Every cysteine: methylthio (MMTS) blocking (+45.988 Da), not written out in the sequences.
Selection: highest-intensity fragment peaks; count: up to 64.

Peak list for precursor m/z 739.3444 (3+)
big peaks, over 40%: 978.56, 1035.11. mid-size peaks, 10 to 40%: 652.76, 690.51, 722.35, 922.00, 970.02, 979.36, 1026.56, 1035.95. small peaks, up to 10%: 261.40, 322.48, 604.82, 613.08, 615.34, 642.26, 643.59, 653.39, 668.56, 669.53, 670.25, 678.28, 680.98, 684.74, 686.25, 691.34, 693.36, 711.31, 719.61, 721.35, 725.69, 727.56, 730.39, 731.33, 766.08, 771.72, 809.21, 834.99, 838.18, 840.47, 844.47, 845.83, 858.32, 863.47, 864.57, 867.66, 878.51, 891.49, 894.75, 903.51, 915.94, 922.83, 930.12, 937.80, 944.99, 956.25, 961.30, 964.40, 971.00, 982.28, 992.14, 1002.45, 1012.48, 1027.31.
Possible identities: {"MMAQNGQLGEFMFDKNLLE": "90%"}
Monoisotopic mass: 2215.0112 Da
Precursor mass error: +0.1 ppm
Bond coverage: 5 of 18
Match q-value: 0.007
Interpreted peaks: 731.33 -> y(6); 878.51 -> y(7); 922.00 -> b(16)^2+; 978.56 -> b(17)^2+; 1035.11 -> b(18)^2+

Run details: The material is from Bemisia tabaci. The peptides come from proteins digested with trypsin. Mass spectrometer used: LTQ Orbitrap Velos. Fragments were measured at unit resolution, so match them within 0.5 m/z.